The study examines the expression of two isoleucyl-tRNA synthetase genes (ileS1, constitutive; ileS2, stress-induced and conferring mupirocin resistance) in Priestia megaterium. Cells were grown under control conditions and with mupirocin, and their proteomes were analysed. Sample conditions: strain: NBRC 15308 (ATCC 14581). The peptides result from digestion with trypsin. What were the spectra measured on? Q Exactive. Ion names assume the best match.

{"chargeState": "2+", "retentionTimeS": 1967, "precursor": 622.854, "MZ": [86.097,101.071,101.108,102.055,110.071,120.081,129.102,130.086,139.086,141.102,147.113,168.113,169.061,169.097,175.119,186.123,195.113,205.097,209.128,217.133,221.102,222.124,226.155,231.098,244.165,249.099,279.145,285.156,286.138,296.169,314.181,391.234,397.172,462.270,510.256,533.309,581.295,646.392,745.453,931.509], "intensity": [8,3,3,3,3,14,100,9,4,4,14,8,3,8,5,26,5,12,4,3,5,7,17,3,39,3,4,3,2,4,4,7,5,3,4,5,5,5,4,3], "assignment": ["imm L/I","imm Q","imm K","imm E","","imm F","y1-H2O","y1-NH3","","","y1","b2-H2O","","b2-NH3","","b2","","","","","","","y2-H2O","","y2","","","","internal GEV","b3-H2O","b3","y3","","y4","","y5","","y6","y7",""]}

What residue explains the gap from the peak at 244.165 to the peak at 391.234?
The two peaks differ by 147.069; this matches phenylalanine (F), residue mass 147.068.

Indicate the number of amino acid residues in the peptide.
Its length is 12 residues.

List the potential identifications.
1. GKQGEVLAAFPK (0.99)